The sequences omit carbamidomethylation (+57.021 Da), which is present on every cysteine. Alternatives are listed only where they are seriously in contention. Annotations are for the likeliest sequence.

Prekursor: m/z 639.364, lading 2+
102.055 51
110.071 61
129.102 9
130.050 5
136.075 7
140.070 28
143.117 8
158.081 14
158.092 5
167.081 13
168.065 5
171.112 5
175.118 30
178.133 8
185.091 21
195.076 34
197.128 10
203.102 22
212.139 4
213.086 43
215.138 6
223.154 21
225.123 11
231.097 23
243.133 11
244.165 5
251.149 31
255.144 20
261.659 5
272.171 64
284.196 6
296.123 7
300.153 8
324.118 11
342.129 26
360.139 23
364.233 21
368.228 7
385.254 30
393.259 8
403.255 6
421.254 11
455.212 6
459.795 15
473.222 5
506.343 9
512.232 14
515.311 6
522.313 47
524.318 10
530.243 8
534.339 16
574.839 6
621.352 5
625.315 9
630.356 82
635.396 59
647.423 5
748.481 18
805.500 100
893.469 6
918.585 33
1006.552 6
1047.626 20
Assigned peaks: y1 175.118, y2 272.171, y3 385.254, y4 522.313, y5 635.396, y6 748.481, y7 805.500, y7(2+) 403.255, y8 918.585, y8(2+) 459.795, y9 1047.626, y9(2+) 524.318, y10(2+) 574.839, b2 231.097, b3 360.139, b4 473.222, b5 530.243, b8 893.469, b9 1006.552, y1-NH3 158.092, y2-NH3 255.144, y3-NH3 368.228, y9-H2O(2+) 515.311, b2-H2O 213.086, b3-H2O 342.129, b4-H2O 455.212, b5-H2O 512.232, b6-H2O 625.315, a1 102.055, a2 203.102, precursor-H2O(2+) 630.356, int LG-CO 143.117, int LG 171.112, int EL-CO 215.138, int LH-CO 223.154, int EL-H2O 225.123, int EL 243.133, int LH 251.149, int LGI 284.196, int ELG 300.153, int ILH 364.233, int GILH 421.254, H immonium 110.071
Proposed peptide: ETELGILHLPR (firm, 99%)
Formula: C57H96N16O17
Monoisotopic mass: 1276.7139 Da
Explained intensity: 81%
Observed mass: 1276.713 Da

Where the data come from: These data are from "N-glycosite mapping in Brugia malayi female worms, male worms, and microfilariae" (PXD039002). Origin (species): Brugia malayi. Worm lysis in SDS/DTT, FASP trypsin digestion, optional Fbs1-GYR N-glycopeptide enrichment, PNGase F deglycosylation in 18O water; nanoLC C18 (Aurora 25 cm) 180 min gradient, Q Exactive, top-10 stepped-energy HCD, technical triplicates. Sample details: material: whole worms; time: adult male; treatment: PNGase F deglycosylation in 18O water; extract: total tryptic peptides (no enrichment). The digestion used trypsin. The experiment used Q Exactive as its mass spectrometer.